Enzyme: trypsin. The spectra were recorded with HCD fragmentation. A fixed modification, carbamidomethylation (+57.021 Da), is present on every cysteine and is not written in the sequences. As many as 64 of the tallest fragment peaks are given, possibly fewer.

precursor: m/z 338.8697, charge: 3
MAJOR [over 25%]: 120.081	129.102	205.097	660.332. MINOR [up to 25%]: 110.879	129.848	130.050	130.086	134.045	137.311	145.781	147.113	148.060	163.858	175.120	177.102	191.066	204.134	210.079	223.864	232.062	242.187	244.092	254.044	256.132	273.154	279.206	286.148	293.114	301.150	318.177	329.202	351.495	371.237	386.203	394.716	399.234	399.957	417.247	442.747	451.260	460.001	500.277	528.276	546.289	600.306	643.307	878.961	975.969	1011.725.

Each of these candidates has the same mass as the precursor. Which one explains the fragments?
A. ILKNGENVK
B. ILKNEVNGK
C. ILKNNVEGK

Choice B (ILKNEVNGK).

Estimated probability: 99%
Matched peaks:
* 129.102 = y1-H2O
* 130.086 = y1-NH3
* 147.113 = y1
* 204.134 = y2
* 301.150 = y3-NH3
* 318.177 = y3
* 386.203 = y7-NH3++
* 394.716 = y7++
* 399.234 = y4-H2O
* 417.247 = y4
* 442.747 = y8-NH3++
* 451.260 = y8++
* 528.276 = y5-H2O
* 546.289 = y5
* 643.307 = y6-NH3
* 660.332 = y6